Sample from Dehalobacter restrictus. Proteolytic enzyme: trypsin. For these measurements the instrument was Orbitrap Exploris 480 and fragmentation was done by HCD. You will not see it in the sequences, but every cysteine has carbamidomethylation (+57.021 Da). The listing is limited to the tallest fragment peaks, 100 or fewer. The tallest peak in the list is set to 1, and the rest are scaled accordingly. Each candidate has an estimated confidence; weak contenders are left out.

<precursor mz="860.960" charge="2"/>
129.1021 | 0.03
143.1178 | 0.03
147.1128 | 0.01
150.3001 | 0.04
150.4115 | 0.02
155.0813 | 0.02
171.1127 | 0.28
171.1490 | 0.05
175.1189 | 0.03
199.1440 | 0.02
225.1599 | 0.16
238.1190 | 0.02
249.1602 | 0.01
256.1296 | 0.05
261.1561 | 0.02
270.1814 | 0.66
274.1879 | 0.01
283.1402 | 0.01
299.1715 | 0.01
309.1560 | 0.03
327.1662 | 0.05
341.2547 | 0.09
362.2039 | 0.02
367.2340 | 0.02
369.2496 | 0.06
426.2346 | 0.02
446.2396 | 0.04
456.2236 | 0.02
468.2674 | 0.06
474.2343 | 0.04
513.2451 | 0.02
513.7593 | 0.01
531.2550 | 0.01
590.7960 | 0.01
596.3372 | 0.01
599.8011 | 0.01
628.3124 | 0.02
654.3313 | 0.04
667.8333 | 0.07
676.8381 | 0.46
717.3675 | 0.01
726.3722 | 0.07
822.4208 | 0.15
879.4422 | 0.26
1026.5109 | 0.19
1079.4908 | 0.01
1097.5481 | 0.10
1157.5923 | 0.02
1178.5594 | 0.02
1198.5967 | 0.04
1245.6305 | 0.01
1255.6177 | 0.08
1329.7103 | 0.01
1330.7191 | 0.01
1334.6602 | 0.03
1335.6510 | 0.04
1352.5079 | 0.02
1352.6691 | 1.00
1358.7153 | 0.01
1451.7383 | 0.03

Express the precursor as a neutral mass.
1719.905 Da = 2 × (m/z − 1.00728).

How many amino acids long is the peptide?
Residue count: 18.

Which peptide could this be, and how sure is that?
VAVVPGTAFGPAGEGHVR
P(correct): 99%

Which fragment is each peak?
a2 143.1178, internal-PG 155.0813, b2 171.1127, internal-VV-CO 171.1490, y1 175.1189, internal-VV 199.1440, internal-PGT-H2O 238.1190, internal-PGT 256.1296, b3 270.1814, y2 274.1879, internal-GPAG 283.1402, internal-PGTA 327.1662, a4 341.2547, internal-AVVP 367.2340, b4 369.2496, y4 468.2674, internal-PGTAF 474.2343, y10++ 513.7593, internal-PGTAFG 531.2550, y12-H2O++ 590.7960, y12++ 599.8011, y13++ 628.3124, y6 654.3313, y14-H2O++ 667.8333, y14++ 676.8381, y15-H2O++ 717.3675, y15++ 726.3722, y8 822.4208, y9 879.4422, y10 1026.5109, y11 1097.5481, y12 1198.5967, y13 1255.6177, y14-H2O 1334.6602, y14-NH3 1335.6510, y14 1352.6691, y15 1451.7383